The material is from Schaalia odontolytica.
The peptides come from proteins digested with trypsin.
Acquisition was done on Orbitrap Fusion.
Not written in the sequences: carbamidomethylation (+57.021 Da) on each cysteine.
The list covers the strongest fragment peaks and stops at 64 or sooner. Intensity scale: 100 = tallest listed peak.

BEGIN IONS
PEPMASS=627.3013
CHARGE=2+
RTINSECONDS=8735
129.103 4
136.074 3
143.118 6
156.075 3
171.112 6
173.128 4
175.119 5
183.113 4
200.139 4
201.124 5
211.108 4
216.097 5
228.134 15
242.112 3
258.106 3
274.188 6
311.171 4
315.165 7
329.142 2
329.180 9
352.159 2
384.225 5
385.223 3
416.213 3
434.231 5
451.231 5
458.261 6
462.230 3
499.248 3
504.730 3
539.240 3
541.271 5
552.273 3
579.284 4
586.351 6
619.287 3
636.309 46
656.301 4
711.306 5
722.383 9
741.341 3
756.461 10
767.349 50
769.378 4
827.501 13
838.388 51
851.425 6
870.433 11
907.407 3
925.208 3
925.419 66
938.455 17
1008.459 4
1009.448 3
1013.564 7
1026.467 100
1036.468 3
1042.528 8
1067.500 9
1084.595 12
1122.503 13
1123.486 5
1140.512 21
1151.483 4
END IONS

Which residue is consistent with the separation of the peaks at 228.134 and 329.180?
The interval measures 101.046 and matches threonine (T), residue mass 101.048.

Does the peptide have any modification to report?
None to report.

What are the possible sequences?
INTSAMGQFER (confidence 99%)

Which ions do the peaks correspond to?
y9 = 1026.47, y8 = 925.42, y7 = 838.39, y6 = 767.35, y5 = 636.31, y10 = 1140.51, b2 = 228.13, y10-H2O = 1122.50, b3 = 329.18, y3 = 451.23, y1 = 175.12, y10-NH3 = 1123.49, internal NT = 216.10, b3-H2O = 311.17, b2-NH3 = 211.11, y9-H2O = 1008.46, a2 = 200.14, y4 = 579.28, y9-H2O^2 = 504.73, y8-H2O = 907.41, b4 = 416.21, y5-NH3 = 619.29, y9-NH3 = 1009.45

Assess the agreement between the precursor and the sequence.
The calculated value is m/z 627.3008, and the resulting error is +0.8 ppm.

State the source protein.
Cysteine desulfurase activator complex subunit SufB (NCTC9935_01705, A0A2X0UKM0), residues 220 to 230; number of other genes with the same peptide: 2.

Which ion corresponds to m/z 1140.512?
m/z: 1140.512 | Ion: y10 | Description: the last 10 residues (NTSAMGQFER), charge 1+

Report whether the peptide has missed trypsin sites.
None.